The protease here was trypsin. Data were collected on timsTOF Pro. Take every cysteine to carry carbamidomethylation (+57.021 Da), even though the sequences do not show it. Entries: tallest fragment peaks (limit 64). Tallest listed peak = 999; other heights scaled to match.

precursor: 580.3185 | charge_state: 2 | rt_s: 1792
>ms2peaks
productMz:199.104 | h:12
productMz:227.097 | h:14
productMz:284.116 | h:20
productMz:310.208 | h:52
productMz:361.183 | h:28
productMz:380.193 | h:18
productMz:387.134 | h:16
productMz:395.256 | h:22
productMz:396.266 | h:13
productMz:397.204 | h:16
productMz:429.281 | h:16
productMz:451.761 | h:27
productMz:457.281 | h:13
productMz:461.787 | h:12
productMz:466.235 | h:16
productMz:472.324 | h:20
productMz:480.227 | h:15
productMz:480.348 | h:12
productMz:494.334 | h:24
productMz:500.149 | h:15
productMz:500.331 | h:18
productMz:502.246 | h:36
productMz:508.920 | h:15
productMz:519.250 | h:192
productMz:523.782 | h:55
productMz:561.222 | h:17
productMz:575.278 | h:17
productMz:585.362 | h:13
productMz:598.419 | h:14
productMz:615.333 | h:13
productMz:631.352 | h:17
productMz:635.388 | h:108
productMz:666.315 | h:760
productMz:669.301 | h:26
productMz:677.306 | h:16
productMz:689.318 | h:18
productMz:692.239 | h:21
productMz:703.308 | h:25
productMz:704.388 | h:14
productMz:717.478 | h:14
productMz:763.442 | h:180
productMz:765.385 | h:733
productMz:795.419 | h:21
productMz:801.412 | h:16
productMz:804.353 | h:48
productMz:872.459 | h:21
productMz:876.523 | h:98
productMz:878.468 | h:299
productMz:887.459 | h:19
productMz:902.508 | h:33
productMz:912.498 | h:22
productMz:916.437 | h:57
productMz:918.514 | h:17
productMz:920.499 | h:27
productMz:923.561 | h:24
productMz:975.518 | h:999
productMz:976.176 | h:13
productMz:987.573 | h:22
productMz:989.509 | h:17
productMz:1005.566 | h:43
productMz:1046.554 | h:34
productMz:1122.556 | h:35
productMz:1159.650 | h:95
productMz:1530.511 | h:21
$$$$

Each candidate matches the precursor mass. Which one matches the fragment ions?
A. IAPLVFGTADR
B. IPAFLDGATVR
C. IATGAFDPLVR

IAPLVFGTADR, labeled A. The number of matched b and y ions is 9 for A, 3 for B and 3 for C.

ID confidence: high
Fragment annotation:
- int(PLV), 310.208
- y3, 361.183
- int(PLVF), 457.281
- b5, 494.334
- y5, 519.250
- y10²⁺, 523.782
- y6, 666.315
- y7, 765.385
- y8, 878.468
- y9, 975.518
- y10, 1046.554